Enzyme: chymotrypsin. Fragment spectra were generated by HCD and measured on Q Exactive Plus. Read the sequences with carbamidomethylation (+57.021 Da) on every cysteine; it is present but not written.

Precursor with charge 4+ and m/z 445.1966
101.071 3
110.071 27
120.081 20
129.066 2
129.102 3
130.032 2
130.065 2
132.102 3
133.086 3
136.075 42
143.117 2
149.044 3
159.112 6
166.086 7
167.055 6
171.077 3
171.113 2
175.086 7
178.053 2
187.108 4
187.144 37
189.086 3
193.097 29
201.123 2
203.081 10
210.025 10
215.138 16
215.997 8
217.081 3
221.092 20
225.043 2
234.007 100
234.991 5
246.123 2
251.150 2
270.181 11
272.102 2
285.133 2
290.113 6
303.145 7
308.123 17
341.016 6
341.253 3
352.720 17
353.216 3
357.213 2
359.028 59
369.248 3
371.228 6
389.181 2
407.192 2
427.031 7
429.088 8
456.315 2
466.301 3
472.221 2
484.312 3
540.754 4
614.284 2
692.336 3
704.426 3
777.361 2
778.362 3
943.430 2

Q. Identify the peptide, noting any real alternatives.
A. GYTDNFHGGHFEIHF
Assignment confidence: 0.99

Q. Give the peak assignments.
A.
imm(H): 110.071
imm(F): 120.081
imm(Y): 136.075
y1: 166.086
a2: 193.097
b2-H2O: 203.081
b2: 221.092
y2-H2O: 285.133
y2: 303.145
y8++: 472.221
y9++: 540.754
y10++: 614.284
y5: 692.336
y8: 943.430